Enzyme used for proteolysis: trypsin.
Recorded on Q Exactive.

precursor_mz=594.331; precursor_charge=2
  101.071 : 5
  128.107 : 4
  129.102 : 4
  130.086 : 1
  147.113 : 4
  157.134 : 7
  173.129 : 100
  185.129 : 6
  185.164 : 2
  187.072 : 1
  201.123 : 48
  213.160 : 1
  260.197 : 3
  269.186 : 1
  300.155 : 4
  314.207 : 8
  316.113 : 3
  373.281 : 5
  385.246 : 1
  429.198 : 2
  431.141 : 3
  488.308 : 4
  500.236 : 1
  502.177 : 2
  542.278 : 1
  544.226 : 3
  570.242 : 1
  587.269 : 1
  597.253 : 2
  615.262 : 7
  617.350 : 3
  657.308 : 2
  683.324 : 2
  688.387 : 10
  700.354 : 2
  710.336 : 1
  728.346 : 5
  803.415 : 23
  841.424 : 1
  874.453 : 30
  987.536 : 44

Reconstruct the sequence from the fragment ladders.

A neutral mass of 1186.647 Da follows from the precursor at m/z 594.331 with charge 2+.

In the y series, reading runs from the C-terminus and begins at water plus a proton (19.018):
y1 147.113: +128.095 = K
y2 260.197: +113.084 = L/I
y3 373.281: +113.084 = L/I
y4 488.308: +115.027 = D
y5 617.350: +129.042 = E
y6 688.387: +71.037 = A
y7 803.415: +115.028 = D
y8 874.453: +71.038 = A
y9 987.536: +113.083 = L/I
From the last y ion to the intact peptide (MH+): 200.12 = a gap, perhaps L/I + S, or T + V

From the N-terminus, the b series, with one proton (1.007) as its origin:
b2 201.123: +200.116 = a gap, perhaps L/I + S, or T + V
b3 314.207: +113.084 = L/I
b4 385.246: +71.039 = A
b ion 700.354: +315.108 = a gap, perhaps E + W

What the steps support is [gap 200.116]LADAEDLLK; they leave the rest open. I and L are not distinguished.

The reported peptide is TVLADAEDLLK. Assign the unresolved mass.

200.116 = TV (calculated 200.116)
Calculated mass 1186.645 Da; observed 1186.647 Da.

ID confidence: high
Ion assignments: 129.102 y(1)-H2O, 130.086 y(1)-NH3, 147.113 y(1), 157.134 internal-LA-CO, 173.129 a(2), 185.129 internal-LA, 185.164 internal-VL-CO, 187.072 internal-AD, 201.123 b(2), 213.160 internal-VL, 260.197 y(2), 300.155 internal-LAD, 314.207 b(3), 316.113 internal-DAE, 373.281 y(3), 385.246 b(4), 429.198 internal-AEDL, 431.141 internal-DAED, 488.308 y(4), 617.350 y(5), 688.387 y(6), 700.354 b(7), 803.415 y(7), 874.453 y(8), 987.536 y(9)